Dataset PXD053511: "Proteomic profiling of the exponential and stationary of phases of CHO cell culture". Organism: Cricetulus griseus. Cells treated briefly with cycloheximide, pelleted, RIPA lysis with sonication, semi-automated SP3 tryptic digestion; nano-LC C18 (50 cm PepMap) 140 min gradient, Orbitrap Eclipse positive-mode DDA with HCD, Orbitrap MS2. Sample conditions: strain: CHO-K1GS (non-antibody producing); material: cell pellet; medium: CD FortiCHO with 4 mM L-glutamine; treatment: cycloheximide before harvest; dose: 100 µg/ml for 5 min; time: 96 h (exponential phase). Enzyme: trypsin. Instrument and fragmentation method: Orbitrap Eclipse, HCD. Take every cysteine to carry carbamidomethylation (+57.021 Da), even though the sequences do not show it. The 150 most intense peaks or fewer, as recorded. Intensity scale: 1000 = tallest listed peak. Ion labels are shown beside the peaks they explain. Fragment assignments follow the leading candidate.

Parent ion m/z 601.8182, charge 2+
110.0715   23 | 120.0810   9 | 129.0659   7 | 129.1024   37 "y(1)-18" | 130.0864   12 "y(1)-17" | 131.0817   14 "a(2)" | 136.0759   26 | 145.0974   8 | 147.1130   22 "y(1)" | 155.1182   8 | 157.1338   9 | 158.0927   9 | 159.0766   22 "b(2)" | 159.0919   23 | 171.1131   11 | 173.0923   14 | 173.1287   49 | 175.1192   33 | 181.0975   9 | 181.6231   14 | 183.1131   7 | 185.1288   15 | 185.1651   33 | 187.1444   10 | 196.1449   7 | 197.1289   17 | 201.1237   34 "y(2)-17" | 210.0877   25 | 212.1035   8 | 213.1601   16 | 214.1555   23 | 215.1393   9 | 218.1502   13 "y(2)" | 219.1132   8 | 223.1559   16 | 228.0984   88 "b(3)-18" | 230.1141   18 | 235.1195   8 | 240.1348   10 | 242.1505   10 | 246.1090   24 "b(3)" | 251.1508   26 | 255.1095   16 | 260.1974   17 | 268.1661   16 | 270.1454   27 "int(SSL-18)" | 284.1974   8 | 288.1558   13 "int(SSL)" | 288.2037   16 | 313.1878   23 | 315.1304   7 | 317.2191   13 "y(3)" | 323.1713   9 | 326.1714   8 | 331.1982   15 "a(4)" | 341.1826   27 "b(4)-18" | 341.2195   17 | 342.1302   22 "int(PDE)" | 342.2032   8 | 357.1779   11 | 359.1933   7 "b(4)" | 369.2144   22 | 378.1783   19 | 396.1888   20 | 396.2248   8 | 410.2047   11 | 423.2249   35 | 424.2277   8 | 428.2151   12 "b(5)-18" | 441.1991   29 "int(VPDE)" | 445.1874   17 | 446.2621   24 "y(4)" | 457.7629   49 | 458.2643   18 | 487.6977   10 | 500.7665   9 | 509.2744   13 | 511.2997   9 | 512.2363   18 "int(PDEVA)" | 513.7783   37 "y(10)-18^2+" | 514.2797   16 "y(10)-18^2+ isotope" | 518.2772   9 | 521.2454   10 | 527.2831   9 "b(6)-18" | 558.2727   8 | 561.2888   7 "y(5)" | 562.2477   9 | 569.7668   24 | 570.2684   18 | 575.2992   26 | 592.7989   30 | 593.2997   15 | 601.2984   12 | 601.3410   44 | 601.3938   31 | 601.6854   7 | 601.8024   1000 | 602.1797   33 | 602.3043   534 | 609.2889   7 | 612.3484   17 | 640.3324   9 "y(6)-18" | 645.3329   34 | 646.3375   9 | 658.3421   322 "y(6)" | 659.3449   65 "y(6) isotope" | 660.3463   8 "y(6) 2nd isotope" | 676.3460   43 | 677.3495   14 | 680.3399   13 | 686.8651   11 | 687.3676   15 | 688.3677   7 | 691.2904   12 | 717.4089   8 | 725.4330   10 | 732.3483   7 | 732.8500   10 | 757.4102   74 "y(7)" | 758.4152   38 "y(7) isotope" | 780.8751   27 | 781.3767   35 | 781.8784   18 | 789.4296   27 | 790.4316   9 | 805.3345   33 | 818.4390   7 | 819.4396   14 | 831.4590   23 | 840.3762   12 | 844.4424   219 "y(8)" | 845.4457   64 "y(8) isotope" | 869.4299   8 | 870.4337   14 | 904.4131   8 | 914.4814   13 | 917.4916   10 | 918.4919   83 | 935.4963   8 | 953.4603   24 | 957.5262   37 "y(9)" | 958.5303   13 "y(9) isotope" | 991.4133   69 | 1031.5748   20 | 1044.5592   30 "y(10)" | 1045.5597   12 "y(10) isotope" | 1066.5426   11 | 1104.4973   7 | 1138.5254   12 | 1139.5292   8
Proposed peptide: ASSLSVPDEVAK (prob. 99%)
Monoisotopic mass: 1201.6190 Da
Bonds covered: 10 of 11
From protein: Transforming, acidic coiled-coil containing protein 1 (Tacc1, A0A8C2LAP1)
Position in protein: 258-269
Observed mass: 1201.622 Da
Order not shown by the fragments: A1-S2